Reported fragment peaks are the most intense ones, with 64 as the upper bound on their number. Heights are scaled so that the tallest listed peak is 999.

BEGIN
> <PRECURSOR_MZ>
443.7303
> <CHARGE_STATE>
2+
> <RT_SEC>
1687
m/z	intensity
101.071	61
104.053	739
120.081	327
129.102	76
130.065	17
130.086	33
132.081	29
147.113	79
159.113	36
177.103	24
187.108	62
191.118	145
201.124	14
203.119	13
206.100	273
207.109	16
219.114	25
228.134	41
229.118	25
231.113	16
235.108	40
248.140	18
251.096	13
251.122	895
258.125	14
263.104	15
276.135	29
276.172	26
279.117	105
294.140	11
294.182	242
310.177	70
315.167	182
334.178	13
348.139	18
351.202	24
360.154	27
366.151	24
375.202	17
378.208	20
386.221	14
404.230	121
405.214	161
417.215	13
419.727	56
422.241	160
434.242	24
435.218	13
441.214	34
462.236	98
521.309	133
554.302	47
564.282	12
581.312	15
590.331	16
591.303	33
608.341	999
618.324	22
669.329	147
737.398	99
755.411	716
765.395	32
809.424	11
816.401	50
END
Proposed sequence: MFSVQFK, 99%
Modified residues: none; Elemental formula: C42H63N9O10S; Calculated mass: 885.4419 Da; Matched intensity: 81%; Taxon: Methanococcus maripaludis; Measured neutral mass: 885.446 Da; Residues the ladder does not order: none
Peak identities: 101.071 imm Q | 104.053 imm M | 120.081 imm F | 129.102 y1-H2O | 130.086 y1-NH3 | 147.113 y1 | 159.113 int(SV-CO) | 187.108 int(SV) | 228.134 int(VQ) | 235.108 int(FS) | 248.140 int(QF-CO) | 251.122 a2 | 276.135 int(QF) | 276.172 y2-H2O | 279.117 b2 | 294.182 y2 | 315.167 int(SVQ) | 334.178 int(FSV) | 348.139 b3-H2O | 366.151 b3 | 375.202 int(VQF) | 378.208 y6++ | 404.230 y3-H2O | 405.214 y3-NH3 | 422.241 y3 | 435.218 precursor-NH3++ | 462.236 int(FSVQ) | 521.309 y4 | 590.331 y5-H2O | 608.341 y5 | 737.398 y6-H2O | 755.411 y6

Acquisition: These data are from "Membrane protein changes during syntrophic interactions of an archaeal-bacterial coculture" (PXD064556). Species listed for the study: Nitratidesulfovibrio vulgaris str. Hildenborough and Methanococcus maripaludis S2. The study examines how membrane proteins change when the methanogenic archaeon Methanococcus maripaludis grows in syntrophic coculture with the bacterium Desulfovibrio vulgaris. Monocultures of each partner and cocultures were grown anaerobically in CCMA medium to stationary phase, in 5 biological replicates each, and analysed by label-free proteomics. Digestion was done with trypsin. Acquired on Orbitrap Exploris 480 with HCD.